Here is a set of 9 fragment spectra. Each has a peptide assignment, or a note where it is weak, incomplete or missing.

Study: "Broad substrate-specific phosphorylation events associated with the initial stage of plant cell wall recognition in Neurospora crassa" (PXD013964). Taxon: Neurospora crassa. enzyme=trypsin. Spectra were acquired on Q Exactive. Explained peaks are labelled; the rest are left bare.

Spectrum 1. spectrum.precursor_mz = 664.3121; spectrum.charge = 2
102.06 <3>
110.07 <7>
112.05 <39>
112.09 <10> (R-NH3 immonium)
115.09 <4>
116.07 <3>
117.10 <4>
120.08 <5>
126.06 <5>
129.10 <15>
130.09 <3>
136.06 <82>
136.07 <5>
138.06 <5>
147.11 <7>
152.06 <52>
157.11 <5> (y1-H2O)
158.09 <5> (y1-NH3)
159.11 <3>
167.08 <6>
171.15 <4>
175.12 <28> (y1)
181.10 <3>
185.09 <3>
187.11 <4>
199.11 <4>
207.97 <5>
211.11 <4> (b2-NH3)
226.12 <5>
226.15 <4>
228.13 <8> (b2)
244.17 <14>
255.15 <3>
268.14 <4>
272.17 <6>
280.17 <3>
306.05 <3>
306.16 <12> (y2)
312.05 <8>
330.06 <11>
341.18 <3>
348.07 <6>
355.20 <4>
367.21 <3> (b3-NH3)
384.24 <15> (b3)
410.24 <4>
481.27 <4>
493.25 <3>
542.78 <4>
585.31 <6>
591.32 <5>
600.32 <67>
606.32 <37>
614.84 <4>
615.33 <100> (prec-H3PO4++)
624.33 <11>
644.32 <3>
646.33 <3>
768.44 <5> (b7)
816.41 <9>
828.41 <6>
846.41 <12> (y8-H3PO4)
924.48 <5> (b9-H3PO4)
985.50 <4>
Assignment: VQRPSLSSS(ph)MR
P(correct): 55%
Alternatives: VQRPSLSS(ph)SMR (35%)
These differ only in where the modification sits.
Species: Neurospora crassa

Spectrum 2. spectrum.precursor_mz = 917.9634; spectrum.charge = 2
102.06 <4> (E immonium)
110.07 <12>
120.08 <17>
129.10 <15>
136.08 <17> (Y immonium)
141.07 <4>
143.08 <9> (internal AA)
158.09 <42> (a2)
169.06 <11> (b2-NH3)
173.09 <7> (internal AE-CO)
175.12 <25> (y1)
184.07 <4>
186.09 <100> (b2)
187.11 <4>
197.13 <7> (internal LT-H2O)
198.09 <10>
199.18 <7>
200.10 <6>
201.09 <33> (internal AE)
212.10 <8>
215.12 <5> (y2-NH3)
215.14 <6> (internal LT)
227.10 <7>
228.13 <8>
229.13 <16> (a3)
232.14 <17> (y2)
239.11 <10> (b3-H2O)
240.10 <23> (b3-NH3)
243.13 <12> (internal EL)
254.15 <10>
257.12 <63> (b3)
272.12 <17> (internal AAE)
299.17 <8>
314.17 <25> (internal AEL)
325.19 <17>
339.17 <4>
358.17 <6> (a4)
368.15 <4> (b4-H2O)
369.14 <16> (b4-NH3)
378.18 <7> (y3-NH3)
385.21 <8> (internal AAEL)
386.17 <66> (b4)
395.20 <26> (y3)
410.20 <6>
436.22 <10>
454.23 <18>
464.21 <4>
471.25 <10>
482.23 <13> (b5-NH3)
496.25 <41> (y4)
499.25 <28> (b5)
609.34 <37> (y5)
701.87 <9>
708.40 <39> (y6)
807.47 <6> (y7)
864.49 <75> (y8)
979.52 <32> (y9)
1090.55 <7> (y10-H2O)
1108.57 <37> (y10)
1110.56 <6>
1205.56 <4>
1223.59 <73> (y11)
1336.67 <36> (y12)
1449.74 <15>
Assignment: NAAELIDEDGVVLTYGR
P(correct): 99%
Modifications: none; Monoisotopic mass: 1833.9109 Da; Bonds covered: 15 of 16; Species: Neurospora crassa

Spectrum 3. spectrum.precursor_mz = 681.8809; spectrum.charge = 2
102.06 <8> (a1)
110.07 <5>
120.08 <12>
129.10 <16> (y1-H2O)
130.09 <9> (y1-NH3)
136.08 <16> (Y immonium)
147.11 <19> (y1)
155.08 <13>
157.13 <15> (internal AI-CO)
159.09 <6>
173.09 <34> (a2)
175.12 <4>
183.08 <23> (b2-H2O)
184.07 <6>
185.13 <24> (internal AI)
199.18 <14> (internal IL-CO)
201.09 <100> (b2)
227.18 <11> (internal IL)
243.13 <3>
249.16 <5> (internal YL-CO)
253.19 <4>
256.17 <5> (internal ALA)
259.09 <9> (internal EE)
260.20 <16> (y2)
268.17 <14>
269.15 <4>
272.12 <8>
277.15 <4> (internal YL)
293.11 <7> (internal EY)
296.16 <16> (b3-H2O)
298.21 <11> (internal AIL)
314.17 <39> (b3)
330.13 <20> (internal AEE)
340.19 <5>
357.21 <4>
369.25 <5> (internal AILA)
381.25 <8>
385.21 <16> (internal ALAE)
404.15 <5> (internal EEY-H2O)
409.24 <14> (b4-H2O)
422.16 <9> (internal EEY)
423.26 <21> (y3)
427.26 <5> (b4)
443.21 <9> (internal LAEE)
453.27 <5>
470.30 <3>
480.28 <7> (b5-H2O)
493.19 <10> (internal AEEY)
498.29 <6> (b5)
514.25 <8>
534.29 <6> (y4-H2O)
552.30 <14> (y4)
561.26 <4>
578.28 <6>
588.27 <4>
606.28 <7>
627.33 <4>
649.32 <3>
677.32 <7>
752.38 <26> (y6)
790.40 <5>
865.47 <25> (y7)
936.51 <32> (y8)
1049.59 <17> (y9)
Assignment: EAILALAEEYLK
P(correct): 99%
Modifications: none; Monoisotopic mass: 1361.7442 Da; Bonds covered: 9 of 11; Species: Neurospora crassa

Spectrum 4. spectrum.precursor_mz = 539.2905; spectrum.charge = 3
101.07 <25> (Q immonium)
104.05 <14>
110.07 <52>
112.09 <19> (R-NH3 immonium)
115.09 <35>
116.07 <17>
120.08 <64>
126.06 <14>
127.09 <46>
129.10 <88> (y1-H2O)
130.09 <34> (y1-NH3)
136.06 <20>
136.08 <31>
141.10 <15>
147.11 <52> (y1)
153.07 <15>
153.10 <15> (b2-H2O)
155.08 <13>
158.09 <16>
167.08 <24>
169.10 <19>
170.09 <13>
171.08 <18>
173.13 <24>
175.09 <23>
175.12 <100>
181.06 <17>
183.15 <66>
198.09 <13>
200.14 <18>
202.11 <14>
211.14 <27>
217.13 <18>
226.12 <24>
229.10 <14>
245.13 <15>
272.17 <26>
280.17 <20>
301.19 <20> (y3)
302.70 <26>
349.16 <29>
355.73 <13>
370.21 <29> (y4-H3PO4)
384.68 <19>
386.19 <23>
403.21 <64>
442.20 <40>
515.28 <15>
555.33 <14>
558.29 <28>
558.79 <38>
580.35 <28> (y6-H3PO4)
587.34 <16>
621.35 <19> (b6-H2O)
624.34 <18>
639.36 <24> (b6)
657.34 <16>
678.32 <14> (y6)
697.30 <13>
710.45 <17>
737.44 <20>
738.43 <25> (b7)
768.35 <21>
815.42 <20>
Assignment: LGRPQSVVTPLS(ph)PGK
P(correct): 85%
Modifications: phosphorylation on S12; Monoisotopic mass: 1614.8495 Da; Bonds covered: 5 of 14; Species: Neurospora crassa

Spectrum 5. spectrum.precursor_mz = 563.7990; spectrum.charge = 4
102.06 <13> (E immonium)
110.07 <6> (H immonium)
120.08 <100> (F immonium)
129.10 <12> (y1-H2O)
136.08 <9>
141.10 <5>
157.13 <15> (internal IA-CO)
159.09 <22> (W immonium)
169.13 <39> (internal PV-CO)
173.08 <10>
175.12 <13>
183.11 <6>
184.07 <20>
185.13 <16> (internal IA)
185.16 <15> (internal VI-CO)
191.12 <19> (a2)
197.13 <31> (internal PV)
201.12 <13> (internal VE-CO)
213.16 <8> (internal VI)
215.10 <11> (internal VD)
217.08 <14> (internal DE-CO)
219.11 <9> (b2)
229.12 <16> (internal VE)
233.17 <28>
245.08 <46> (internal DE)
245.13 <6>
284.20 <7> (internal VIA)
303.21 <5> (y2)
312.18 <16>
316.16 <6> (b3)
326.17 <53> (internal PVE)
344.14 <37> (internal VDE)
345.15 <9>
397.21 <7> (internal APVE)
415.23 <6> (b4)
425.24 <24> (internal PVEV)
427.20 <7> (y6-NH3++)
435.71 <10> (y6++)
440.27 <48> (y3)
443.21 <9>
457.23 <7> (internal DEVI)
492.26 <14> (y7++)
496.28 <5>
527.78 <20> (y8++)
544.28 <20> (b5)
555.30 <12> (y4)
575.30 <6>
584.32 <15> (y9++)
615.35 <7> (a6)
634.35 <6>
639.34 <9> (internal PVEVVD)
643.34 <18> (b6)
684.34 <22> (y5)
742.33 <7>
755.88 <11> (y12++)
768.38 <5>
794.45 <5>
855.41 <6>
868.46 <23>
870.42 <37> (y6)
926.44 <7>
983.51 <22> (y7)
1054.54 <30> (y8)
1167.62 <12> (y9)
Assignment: FAPVEVVDEVIALWEDHRK
P(correct): 99%
Modifications: none; Monoisotopic mass: 2251.1637 Da; Bonds covered: 14 of 18; Species: Neurospora crassa

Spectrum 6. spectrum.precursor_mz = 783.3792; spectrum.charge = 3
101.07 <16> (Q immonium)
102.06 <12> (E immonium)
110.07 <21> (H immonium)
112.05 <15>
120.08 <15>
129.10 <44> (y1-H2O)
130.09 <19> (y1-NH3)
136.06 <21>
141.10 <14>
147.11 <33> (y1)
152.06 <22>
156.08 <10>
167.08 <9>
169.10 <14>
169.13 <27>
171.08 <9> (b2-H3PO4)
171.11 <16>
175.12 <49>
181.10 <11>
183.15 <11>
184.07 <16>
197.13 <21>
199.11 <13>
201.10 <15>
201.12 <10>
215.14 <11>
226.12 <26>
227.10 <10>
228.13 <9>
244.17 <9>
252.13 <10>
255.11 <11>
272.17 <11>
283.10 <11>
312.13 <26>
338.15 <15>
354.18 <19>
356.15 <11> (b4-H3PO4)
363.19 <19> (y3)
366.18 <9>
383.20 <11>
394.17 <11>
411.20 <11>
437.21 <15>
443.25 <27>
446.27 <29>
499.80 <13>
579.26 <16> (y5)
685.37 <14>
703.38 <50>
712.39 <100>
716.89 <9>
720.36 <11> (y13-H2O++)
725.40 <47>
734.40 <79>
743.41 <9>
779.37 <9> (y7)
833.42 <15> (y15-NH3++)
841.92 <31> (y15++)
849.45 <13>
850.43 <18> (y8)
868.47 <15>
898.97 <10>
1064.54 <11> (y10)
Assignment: TS(ph)GQVLPQQHQTLASISESEK
P(correct): 70%
Alternatives: T(ph)SGQVLPQQHQTLASISESEK (20%)
These differ only in where the modification sits.
Species: Neurospora crassa

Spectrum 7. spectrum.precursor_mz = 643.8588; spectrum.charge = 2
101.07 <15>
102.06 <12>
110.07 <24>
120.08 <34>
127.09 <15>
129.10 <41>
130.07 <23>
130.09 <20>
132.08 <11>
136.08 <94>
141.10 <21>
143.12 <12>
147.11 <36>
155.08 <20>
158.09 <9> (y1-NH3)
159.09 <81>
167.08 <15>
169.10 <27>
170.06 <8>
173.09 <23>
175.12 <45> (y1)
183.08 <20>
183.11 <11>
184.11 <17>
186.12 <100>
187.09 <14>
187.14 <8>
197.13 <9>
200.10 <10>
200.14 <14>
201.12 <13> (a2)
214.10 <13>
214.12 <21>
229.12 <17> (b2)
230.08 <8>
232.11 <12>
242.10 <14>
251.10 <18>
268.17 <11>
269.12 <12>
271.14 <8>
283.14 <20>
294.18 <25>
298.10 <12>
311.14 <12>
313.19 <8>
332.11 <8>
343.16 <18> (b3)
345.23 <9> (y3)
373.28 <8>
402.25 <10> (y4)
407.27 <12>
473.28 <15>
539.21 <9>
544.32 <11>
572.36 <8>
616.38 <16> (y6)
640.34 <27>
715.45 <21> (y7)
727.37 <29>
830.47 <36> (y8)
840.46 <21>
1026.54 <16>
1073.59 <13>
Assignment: IDNIDVTIGGLR isolated at M+1
P(correct): 90%
Modifications: none; Monoisotopic mass: 1284.7038 Da; Bonds covered: 8 of 11

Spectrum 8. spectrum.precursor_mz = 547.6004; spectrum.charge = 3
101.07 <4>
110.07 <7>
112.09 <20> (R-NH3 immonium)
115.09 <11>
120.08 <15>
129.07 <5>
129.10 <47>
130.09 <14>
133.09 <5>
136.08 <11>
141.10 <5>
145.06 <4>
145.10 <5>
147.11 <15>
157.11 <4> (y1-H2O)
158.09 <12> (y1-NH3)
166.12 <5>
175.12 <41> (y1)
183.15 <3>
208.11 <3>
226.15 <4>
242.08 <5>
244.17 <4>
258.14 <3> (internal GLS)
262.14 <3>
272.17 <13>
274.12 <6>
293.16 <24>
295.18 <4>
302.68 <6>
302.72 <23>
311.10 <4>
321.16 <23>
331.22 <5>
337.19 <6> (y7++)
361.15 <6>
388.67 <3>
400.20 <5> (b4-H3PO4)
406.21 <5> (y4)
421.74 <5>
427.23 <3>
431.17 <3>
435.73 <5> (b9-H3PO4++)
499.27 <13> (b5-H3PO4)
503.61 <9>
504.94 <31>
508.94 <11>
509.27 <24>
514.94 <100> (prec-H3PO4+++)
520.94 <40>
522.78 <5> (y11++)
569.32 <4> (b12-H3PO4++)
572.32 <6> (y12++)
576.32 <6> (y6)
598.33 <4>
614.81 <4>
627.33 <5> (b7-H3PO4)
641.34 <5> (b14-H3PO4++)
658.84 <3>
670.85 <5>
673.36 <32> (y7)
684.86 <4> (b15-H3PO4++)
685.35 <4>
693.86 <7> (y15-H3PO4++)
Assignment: RSSS(ph)VAGSRPGLSGSR
P(correct): 50%
Alternatives: RS(ph)SSVAGSRPGLSGSR (25%); RSS(ph)SVAGSRPGLSGSR (20%)
These differ only in where the modification sits.
Species: Neurospora crassa

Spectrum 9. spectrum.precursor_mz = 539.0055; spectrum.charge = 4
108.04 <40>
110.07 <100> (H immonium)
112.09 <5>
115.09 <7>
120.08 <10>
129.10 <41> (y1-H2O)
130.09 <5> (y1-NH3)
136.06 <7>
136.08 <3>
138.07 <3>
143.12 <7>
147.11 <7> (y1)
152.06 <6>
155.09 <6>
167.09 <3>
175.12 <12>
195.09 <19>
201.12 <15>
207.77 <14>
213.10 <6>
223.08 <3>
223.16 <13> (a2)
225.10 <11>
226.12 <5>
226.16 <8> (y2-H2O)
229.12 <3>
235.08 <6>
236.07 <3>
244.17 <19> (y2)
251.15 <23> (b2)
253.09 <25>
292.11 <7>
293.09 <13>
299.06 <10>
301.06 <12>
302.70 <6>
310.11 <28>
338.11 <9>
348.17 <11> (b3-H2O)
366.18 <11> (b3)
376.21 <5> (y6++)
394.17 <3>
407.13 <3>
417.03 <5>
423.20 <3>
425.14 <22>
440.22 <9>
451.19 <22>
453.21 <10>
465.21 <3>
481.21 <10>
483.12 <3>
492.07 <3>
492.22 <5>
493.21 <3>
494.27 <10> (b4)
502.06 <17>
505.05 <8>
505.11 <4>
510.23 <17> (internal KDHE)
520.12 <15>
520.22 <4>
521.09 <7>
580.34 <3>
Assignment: HLDKS(ph)PSADQKDHEIQPK
P(correct): 80%
Alternatives: HLDKSPS(ph)ADQKDHEIQPK (10%)
These differ only in where the modification sits.
Species: Neurospora crassa